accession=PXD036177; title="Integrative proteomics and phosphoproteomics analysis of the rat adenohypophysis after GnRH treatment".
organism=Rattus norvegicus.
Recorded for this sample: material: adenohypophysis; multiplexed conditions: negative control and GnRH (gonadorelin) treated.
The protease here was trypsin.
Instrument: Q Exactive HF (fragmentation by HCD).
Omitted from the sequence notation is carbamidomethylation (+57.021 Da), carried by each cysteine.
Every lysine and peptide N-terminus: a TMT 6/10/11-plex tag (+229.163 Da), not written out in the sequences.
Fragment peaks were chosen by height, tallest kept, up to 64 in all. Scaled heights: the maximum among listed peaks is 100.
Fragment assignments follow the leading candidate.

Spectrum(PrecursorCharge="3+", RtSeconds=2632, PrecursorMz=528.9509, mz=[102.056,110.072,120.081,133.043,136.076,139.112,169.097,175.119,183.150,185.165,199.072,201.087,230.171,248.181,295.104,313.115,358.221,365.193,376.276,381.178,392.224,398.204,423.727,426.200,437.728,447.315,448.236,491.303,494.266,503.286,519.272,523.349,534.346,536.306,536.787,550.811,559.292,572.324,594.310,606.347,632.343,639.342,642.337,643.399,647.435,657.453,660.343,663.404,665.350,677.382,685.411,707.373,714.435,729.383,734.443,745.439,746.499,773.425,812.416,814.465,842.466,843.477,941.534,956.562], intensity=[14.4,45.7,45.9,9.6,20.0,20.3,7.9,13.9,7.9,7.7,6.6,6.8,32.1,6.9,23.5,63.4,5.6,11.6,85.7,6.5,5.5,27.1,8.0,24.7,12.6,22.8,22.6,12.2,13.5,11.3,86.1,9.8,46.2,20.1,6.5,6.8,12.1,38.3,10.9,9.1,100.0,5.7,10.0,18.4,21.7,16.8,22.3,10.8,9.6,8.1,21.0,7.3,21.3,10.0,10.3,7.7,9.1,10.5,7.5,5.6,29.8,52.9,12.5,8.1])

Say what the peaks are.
{"102.056": "imm. E", "120.081": "imm. F", "133.043": "imm. C(cam)", "230.171": "tag ion", "376.276": "y1", "398.204": "y4-NH3 2+", "536.306": "y2", "559.292": "b3", "632.343": "a4", "642.337": "b4-H2O", "660.343": "b4", "665.350": "y3", "773.425": "b5", "812.416": "y4"}

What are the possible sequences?
DVDTIFECK
Assignment confidence: high
Other candidates: none in contention

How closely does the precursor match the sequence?
With a calculated m/z of 528.9496, the error comes to +2.4 ppm.

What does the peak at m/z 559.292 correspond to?
At m/z 559.292: b3, corresponding to the first 3 residues (DVD), charge 1+.

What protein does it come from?
Zinc finger protein 800 (Zfp800, A0A0G2JY61), residues 64 to 72.